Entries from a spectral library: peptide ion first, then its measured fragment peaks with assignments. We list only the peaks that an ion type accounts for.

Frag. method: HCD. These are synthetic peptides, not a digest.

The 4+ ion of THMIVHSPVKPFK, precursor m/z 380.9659
110.071; 468 [Imm-H] | 120.081; 91 [Imm-F] | 129.102; 999 [y1-H2O] | 130.087; 139 [y1-NH3] | 147.113; 258 [y1] | 196.121; 386 [y3²⁺] | 211.119; 59 [a2] | 217.135; 288 [int. PF-CO] | 225.098; 117 [int. HS] | 237.134; 61 [int. VH] |
239.114; 459 [b2] | 245.129; 184 [int. PF] | 294.181; 276 [y2] | 313.851; 60 [y8³⁺] | 355.705; 179 [y12⁴⁺] | 355.955; 128 [y12⁴⁺ M+1] | 358.229; 191 [y6²⁺] | 360.186; 194 [b6²⁺] | 370.154; 308 [b3] | 376.463; 109 [parent-H2O⁴⁺] |
376.713; 102 [parent-NH3⁴⁺] | 391.234; 729 [y3] | 394.697; 169 [b7-H2O²⁺] | 401.748; 128 [y7²⁺] | 403.701; 231 [b7²⁺] | 428.250; 54 [y11³⁺] | 443.223; 64 [b8-H2O²⁺] | 452.227; 167 [b8²⁺] | 461.271; 94 [y8-H2O²⁺] | 470.276; 178 [y8²⁺] |
481.261; 105 [int. HMIV] | 483.238; 238 [b4] | 501.763; 118 [b9²⁺] | 519.808; 98 [y9²⁺] | 576.353; 75 [y10²⁺] | 582.306; 201 [b5] | 618.401; 73 [y5] | 715.448; 128 [y6] | 802.484; 83 [y7] | 806.400; 74 [b7]
Confidence: very strong, 99%

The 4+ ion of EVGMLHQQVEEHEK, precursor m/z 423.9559
110.071; 227 [Imm-H] | 129.102; 221 [y1-H2O] | 147.113; 142 [y1] | 161.074; 404 [int. GM-CO] | 189.069; 205 [int. GM] | 201.123; 466 [a2] | 211.108; 395 [b2-H2O] | 251.150; 361 [int. LH] | 258.144; 87 [a3] | 327.148; 93 [y5-H2O²⁺] |
379.209; 126 [int. LHQ] | 385.689; 94 [y6²⁺] | 388.520; 231 [y9³⁺] | 413.214; 231 [y3] | 426.214; 652 [y10³⁺] | 469.893; 177 [y11³⁺] | 488.902; 798 [y12³⁺] | 504.741; 166 [y8-H2O²⁺] | 505.236; 216 [y8-NH3²⁺] | 507.265; 167 [int. LHQQ] |
524.244; 114 [y4-H2O] | 542.256; 330 [y4] | 567.268; 94 [b10-H2O²⁺] | 573.765; 128 [y9-NH3²⁺] | 582.276; 697 [y9²⁺] | 629.816; 111 [y10-H2O²⁺] | 630.306; 275 [y10-NH3²⁺] | 638.818; 999 [y10²⁺] | 653.288; 205 [y5-H2O] | 671.299; 813 [y5] |
695.330; 262 [y11-H2O²⁺] | 732.848; 114 [y12²⁺] | 770.367; 220 [y6] | 1026.489; 128 [y8]
Confidence: very strong, 99%